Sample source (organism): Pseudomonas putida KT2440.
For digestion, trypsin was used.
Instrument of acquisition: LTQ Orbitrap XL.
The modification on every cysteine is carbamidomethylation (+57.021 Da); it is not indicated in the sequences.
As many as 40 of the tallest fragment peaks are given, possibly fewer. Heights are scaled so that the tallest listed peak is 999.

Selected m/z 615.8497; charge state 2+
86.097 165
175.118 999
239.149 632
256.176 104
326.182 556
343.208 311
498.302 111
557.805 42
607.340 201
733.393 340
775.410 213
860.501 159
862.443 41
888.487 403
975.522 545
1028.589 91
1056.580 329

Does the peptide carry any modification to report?
None.

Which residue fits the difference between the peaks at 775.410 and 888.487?
The distance between the peaks is 113.077, which fits the residue mass of leucine or isoleucine (L/I), 113.084.

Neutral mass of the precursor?
In daltons, 1229.685, from (m/z − 1.00728) × 2.

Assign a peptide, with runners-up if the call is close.
VRLEYNIPAR
Reliability: 99%
Other possibilities: n/a

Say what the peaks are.
y1 at 175.118; b2-NH3 at 239.149; y3-NH3 at 326.182; y8 at 975.522; b7 at 888.487; y6 at 733.393; b9 at 1056.580; y3 at 343.208; b6 at 775.410; precursor-NH3++ at 607.340; imm. L/I at 86.097; a7 at 860.501; b4 at 498.302; b2 at 256.176; a9 at 1028.589; y9-NH3++ at 557.805; y7 at 862.443